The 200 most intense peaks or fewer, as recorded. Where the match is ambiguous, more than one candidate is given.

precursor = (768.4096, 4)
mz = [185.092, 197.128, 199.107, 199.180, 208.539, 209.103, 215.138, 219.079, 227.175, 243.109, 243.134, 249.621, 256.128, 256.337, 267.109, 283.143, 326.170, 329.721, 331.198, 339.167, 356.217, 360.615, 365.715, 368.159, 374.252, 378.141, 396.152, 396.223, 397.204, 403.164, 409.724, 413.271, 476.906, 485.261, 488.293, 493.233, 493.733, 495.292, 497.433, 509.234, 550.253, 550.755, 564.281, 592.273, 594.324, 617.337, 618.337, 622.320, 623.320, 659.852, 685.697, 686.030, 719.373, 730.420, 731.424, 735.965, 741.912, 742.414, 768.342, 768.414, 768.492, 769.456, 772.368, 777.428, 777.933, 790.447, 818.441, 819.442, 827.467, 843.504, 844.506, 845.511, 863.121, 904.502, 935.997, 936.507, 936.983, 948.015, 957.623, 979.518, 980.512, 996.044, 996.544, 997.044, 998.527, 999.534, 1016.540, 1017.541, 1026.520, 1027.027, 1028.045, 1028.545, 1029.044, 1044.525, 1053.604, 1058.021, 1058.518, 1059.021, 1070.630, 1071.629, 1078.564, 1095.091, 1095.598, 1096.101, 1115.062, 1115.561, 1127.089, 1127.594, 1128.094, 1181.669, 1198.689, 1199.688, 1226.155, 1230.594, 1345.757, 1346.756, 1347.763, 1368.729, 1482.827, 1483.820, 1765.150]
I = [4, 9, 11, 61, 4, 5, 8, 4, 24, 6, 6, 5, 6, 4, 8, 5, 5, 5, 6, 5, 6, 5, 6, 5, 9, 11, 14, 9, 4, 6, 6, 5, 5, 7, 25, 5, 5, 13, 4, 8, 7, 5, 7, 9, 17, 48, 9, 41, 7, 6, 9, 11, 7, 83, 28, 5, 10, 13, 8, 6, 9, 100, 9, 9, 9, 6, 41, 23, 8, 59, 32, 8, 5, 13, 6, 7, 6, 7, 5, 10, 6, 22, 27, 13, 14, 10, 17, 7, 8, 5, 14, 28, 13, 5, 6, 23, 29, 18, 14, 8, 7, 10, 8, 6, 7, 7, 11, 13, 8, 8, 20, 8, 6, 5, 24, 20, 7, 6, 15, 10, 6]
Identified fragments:
730.42 y6
199.18 a2
843.50 y7
617.34 y5
818.44 b7
622.32 b5
844.51 y7 isotope
1058.52 b19++ isotope
1028.55 y18++ isotope
731.42 y6 isotope
996.54 y18-CH4SO++ isotope
488.29 y4
1345.76 y11
227.18 b2
819.44 b7 isotope
1058.02 b19++
996.04 y18-CH4SO++
1346.76 y11 isotope
1198.69 y10
1059.02 b19++ 2nd isotope
1016.54 b9
594.32 a5
1482.83 y12
1070.63 y9
396.15 int EEH
998.53 b9-H2O
1028.05 y18++
1127.59 y20++ isotope
997.04 y18-CH4SO++ 2nd isotope
1029.04 y18++ 2nd isotope
742.41 y12++ isotope
686.03 y18+++ isotope
1127.09 y20++
378.14 int EEH-H2O
199.11 int PT
741.91 y12++
999.53 b9-H2O isotope
979.52 y17++
1483.82 y12 isotope
1095.09 y20-CH4SO++
618.34 y5 isotope
777.43 y13++
197.13 int PV
685.70 y18+++
374.25 y3
777.93 y13++ isotope
1181.67 y10-NH3
1199.69 y10 isotope
1095.60 y20-CH4SO++ isotope
1128.09 y20++ 2nd isotope
267.11 int EH
845.51 y7 2nd isotope
215.14 int IE-CO
509.23 int IEEH
1071.63 y9 isotope
1017.54 b9 isotope
719.37 b6
1347.76 y11 2nd isotope
485.26 b4
1078.56 y19++
623.32 b5 isotope
936.51 y16++ isotope
243.11 int QN
1053.60 y9-NH3
403.16 int PSAM(+15.99)
936.00 y16++
790.45 a7
356.22 b3
1096.10 y20-CH4SO++ 2nd isotope
768.41 precursor++++
409.72 b7++
243.13 int IE
365.72 y6++
256.13 int PSA
209.10 int AH
219.08 int AM(+15.99)
185.09 int PS
Proposed peptide: LIEEHPVPTPSAM(+15.99)VAHFQNILLENAKR
Certainty: 99%
Not ruled out: -
Elemental formula: C137H220N38O40S | Calculated monoisotopic mass: 3069.6070 Da | Cleavages seen: 21 of 26 | Residues whose order the peaks leave open: A12-V14, A25-R27

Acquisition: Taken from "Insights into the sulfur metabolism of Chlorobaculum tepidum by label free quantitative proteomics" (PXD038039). The sample comes from Chlorobaculum tepidum TLS. Sample conditions: material: whole cell lysate; time: 40 hours post incubation. The proteins were cleaved with trypsin. Fragmentation | HCD.